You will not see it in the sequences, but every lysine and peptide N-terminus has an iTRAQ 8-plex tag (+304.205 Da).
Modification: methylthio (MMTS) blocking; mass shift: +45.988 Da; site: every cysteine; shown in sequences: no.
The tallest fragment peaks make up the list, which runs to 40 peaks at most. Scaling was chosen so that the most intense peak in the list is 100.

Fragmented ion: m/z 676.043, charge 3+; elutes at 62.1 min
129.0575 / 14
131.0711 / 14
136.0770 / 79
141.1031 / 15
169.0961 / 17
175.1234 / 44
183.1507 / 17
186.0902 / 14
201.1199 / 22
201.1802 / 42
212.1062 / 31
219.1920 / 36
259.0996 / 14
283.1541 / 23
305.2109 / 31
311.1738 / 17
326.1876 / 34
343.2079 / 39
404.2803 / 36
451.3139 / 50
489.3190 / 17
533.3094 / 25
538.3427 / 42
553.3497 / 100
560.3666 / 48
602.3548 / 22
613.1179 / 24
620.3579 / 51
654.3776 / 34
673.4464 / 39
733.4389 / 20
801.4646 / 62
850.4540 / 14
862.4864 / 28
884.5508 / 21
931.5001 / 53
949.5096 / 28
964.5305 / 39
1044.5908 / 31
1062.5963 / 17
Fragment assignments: 343.2079 y3 +PAR, 553.3497 y5 +PI, 801.4646 y7 +FT, 964.5305 y8 +Y, 404.2803 b1 +V, 620.3579 b3 +ES, 733.4389 b4 +L, 862.4864 b5 +E, 949.5096 b6 +S, 1062.5963 b7 +L, 326.1876 y3-17, 602.3548 b3-18, 931.5001 b6-18, 1044.5908 b7-18, 141.1031 internal PA-28, 169.0961 internal PA, 136.0770 imm Y, 305.2109 tag ion
Top hit: VESLESLYFTPIPAR (99%)
Modified residues: only the fixed ones | Explained intensity: 54% | Backbone bonds with an ion: 9 of 14 | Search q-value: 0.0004 | Protein's organism: Homo sapiens

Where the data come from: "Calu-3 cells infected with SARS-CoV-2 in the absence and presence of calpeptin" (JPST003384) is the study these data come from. Origin (species): Homo sapiens. Conditions of this sample: strain: Calu-3; material: cells. The sample was digested using trypsin. The peptides were measured on TripleTOF 5600.